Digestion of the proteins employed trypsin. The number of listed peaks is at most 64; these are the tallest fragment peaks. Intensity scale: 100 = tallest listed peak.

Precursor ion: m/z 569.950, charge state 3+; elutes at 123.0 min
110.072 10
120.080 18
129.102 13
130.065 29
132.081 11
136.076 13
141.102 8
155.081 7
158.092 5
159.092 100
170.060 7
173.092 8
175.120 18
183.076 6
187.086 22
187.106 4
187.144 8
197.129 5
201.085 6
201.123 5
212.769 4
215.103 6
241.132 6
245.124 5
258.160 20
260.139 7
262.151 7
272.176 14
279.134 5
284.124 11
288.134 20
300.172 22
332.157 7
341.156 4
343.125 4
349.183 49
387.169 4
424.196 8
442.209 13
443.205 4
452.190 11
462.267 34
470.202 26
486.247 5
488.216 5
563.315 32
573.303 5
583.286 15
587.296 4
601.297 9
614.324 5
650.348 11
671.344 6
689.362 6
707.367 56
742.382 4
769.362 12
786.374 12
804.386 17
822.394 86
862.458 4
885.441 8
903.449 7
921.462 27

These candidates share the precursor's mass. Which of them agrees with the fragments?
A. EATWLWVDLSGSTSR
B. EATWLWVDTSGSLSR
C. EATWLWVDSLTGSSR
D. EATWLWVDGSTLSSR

D (EATWLWVDGSTLSSR).

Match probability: 0.99
Labelled peaks:
y1-NH3 158.092
immonium W 159.092
a2 173.092
y1 175.120
b2-H2O 183.076
internal VD-CO 187.106
b2 201.085
internal LS 201.123
internal VD 215.103
y2-NH3 245.124
internal TW-CO 260.139
y2 262.151
internal WL-CO 272.176
b3-H2O 284.124
internal TW 288.134
internal WL 300.172
y3-NH3 332.157
y3 349.183
y4 462.267
b4-H2O 470.202
internal WLW 486.247
b4 488.216
y5 563.315
a5 573.303
b5-H2O 583.286
internal TWLW 587.296
b5 601.297
y6 650.348
y7-H2O 689.362
y7 707.367
b6-H2O 769.362
y8-H2O 804.386
y8 822.394
y9-H2O 903.449
y9 921.462